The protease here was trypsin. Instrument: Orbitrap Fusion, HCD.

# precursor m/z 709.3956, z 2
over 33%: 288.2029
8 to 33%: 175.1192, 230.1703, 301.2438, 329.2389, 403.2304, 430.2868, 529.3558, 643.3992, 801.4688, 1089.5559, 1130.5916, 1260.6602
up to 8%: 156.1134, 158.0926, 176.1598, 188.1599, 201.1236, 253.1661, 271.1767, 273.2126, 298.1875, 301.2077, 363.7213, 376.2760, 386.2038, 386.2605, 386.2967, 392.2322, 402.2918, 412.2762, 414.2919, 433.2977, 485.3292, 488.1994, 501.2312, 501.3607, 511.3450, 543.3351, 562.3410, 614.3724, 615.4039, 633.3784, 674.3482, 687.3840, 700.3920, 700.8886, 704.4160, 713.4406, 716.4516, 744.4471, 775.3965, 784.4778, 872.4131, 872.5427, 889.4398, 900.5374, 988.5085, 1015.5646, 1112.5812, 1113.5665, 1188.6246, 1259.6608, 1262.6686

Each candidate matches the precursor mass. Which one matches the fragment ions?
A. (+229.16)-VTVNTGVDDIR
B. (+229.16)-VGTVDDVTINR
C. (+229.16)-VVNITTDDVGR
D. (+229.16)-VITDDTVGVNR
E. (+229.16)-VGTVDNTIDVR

Candidate A. b and y ions matched: 17 for A, 4 for B, 3 for C, 3 for D and 4 for E.

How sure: high
Peak annotations:
288.2029  y2
230.1703  intact tag
1130.5916  b9
175.1192  y1
329.2389  b1
430.2868  b2
301.2438  a1
403.2304  y3
1089.5559  y10
643.3992  b4
529.3558  b3
801.4688  b6
271.1767  y2-NH3
1015.5646  b8
744.4471  b5
889.4398  y8
501.3607  a3
988.5085  y9
900.5374  b7
158.0926  y1-NH3
775.3965  y7
201.1236  internal TV
674.3482  y6
1113.5665  b9-NH3
700.8886  precursor-NH3^2
700.3920  precursor-H2O^2
511.3450  b3-H2O
716.4516  a5
872.5427  a7
872.4131  y8-NH3
412.2762  b2-H2O
501.2312  y4-NH3
402.2918  a2
386.2038  y3-NH3
615.4039  a4
1112.5812  b9-H2O